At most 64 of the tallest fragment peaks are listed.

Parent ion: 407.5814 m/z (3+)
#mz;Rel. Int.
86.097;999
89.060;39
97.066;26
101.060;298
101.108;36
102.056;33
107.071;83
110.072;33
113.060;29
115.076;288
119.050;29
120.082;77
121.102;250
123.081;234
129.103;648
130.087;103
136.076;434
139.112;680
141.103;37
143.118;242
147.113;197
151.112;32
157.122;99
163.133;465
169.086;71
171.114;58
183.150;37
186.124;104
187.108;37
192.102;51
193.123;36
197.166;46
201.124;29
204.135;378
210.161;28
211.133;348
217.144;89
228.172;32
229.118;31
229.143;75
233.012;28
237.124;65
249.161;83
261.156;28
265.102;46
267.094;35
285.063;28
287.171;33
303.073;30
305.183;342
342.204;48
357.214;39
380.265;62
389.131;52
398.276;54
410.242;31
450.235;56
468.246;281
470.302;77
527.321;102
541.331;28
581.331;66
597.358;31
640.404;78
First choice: AVKVELLYTGK
Match confidence: 0.99
Elemental formula: C57H97N13O16; Monoisotopic mass: 1219.7176 Da; Precursor error: +3.9 ppm; Matched intensity: 54%; Bond coverage: 8 of 10; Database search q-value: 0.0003; Residues the ladder does not order: A1-V2, K3-V4
Assignments: 86.097 imm. L/I, 129.103 y1-H2O, 136.076 imm. Y, 204.135 y2, 305.183 y3, 468.246 y4, 143.118 a2, 147.113 y1, 186.124 y2-H2O, 130.087 y1-NH3, 527.321 b5, 640.404 b6, 470.302 int. KVEL, 581.331 y5, 380.265 b4-H2O, 171.114 b2, 450.235 y4-H2O, 398.276 b4, 342.204 int. VEL, 357.214 int. KVE, 141.103 b3-H2O^2, 187.108 y2-NH3, 101.108 imm. K, 102.056 imm. E, 287.171 y3-H2O, 228.172 int. VK, 229.118 int. VE, 201.124 int. VE-CO

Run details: Sampled organism(s): Nitrospira moscoviensis. Recorded for this sample: strain: M-1; genome: NZ_CP011801.1; material: cells; medium: NOB mineral salts medium with nitrite; setting: membrane bioreactor, steady state; extract: membrane protein fraction (DDM solubilised). The sample was digested using trypsin. The spectra were recorded on Q Exactive.